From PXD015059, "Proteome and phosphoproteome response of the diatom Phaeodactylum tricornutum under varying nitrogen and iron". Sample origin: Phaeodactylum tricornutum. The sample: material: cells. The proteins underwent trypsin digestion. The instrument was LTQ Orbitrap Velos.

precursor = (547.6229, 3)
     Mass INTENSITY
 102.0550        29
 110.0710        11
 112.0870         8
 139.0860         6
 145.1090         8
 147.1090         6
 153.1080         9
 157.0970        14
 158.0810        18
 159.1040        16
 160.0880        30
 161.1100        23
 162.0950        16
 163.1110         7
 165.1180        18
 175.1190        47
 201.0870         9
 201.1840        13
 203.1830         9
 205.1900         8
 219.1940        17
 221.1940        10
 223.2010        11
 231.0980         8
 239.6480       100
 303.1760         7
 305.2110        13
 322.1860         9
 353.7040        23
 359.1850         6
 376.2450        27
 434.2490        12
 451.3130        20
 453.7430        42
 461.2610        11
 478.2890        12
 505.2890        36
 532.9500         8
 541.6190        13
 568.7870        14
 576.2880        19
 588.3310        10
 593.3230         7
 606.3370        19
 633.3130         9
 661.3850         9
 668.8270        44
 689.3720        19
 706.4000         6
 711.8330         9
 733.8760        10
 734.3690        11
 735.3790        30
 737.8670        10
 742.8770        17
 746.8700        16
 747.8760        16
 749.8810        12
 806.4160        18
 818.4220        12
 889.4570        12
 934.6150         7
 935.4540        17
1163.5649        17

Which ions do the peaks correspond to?
- 175.1190: y1 +R
- 478.2890: y3 +FR
- 239.6480: y3(2+)
- 593.3230: y4 +D
- 706.4000: y5 +L
- 353.7040: y5(2+)
- 453.7430: y7(2+) +AE
- 568.7870: y9(2+) +TE
- 633.3130: y10(2+) +E
- 376.2450: b1 +[+304.2054]-A
- 505.2890: b2 +E
- 606.3370: b3 +T
- 735.3790: b4 +E
- 806.4160: b5 +A
- 935.4540: b6 +E
- 1163.5649: b8 +LD
- 733.8760: b10(2+) +FR
- 461.2610: y3-NH3
- 576.2880: y4-NH3
- 689.3720: y5-NH3
- 818.4220: y6-NH3
- 889.4570: y7-NH3
- 588.3310: b3-H2O
- 541.6190: precursor-H2O(3+)
- 201.0870: internal-EA
- 231.0980: internal-ET
- 102.0550: immonium E
- 112.0870: immonium R-NH3
- 305.2110: tag ion

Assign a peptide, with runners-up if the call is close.
[+304.2054]-AETEAELDFRR - almost certain, 99%

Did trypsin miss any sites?
Total missed: 1 (after R10).

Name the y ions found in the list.
y1, y3, y4, y5, y7, y9 and y10.

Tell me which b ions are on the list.
b1, b2, b3, b4, b5, b6, b8 and b10.